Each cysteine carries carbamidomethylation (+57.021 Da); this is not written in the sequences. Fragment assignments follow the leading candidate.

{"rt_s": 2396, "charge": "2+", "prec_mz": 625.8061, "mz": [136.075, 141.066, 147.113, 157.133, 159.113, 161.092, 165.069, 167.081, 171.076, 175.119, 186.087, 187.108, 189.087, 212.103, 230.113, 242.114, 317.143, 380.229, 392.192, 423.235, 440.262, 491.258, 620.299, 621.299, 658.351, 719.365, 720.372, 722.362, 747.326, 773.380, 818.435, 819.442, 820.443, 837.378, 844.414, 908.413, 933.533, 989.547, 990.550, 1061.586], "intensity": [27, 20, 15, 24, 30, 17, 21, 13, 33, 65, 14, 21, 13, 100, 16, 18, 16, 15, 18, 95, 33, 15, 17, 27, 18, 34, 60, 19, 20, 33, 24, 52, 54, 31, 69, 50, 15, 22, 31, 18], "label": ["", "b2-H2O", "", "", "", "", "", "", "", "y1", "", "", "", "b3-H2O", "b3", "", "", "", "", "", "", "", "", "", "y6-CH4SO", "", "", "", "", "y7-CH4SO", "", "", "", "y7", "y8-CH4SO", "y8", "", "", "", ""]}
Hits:
1) GTAIAN[+0.9840]GM[+15.9949]ELTR, probability 90%
Molecular formula: C50H87N15O20S
Bond coverage: 4 of 11
Protein match: Probable cytosol aminopeptidase (pepA, Q1LJJ6)
Organism: Cupriavidus metallidurans
Precursor neutral mass: 1249.598 Da

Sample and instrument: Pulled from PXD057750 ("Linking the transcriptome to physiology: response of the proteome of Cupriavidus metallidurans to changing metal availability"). The sample derives from Cupriavidus metallidurans CH34. Protein digestion was performed with trypsin. Tandem mass spectra were obtained on Orbitrap Exploris 480 by means of HCD fragmentation.